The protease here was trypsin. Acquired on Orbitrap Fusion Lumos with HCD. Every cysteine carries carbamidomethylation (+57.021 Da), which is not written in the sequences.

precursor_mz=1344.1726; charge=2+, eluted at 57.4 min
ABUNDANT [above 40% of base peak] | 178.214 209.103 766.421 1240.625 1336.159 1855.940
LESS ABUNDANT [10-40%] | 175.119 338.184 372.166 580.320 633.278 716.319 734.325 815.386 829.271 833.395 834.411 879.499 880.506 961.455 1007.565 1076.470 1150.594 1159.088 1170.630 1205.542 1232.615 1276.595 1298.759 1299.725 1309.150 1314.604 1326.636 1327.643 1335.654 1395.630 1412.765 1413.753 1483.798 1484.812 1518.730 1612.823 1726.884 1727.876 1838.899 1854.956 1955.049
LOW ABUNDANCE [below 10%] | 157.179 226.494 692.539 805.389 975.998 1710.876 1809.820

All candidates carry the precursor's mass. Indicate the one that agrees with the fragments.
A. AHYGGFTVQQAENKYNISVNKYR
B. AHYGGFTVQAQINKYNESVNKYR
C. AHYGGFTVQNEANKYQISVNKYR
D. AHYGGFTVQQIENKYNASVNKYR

C, which is AHYGGFTVQNEANKYQISVNKYR. Matched b and y ions per candidate: 13 for A, 12 for B, 17 for C and 12 for D.

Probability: 0.99
Fragment annotation: {"209.103": "b2", "766.421": "y6", "1007.565": "y8", "1170.630": "y9", "1484.812": "y12 iso1", "580.320": "y4", "175.119": "y1", "633.278": "b6", "1335.654": "precursor-NH3 2+", "372.166": "b3", "1483.798": "y12", "833.395": "b8", "734.325": "b7", "1854.956": "y15", "815.386": "b8-H2O", "961.455": "b9", "1726.884": "y14", "1412.765": "y11", "338.184": "y2", "879.499": "y7", "716.319": "b7-H2O"}